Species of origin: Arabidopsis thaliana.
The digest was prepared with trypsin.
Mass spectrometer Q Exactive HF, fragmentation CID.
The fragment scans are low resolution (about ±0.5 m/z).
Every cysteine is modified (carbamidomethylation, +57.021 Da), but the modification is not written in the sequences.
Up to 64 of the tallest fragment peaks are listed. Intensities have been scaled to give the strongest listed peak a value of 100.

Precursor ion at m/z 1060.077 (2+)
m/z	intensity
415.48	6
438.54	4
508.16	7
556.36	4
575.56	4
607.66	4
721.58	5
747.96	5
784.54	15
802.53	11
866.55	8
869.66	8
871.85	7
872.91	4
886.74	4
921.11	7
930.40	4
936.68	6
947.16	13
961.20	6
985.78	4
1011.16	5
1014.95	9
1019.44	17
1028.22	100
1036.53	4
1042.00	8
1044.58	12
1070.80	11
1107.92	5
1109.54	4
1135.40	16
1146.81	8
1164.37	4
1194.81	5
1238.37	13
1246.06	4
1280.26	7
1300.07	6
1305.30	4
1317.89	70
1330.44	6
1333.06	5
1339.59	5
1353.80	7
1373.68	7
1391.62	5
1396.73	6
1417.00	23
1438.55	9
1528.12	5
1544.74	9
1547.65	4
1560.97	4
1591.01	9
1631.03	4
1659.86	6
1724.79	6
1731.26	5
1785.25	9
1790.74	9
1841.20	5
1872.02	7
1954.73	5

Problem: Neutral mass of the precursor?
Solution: Subtract 1.00728 from the m/z and multiply the result by 2: 2118.139 Da.

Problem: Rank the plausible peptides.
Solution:
* M(ox)LQADQVPLAEKTAVLFTK (high, 99%)

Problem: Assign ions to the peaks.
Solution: 1317.89 y12, 1417.00 y13, 784.54 b7-H2O, 802.53 b7, 1544.74 y14, 1872.02 b17, 1659.86 y15, 1731.26 y16, 1194.81 b11-H2O, 1107.92 y10, 1841.20 y17-H2O, 575.56 b5, 930.40 y17++, 1036.53 y9, 607.66 y5

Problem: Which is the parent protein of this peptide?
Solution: N-terminal acetyltransferase A complex auxiliary subunit NAA15 (NAA15, Q8VZM1), residues 458 to 476 (not unique: other genes encoding it, 2).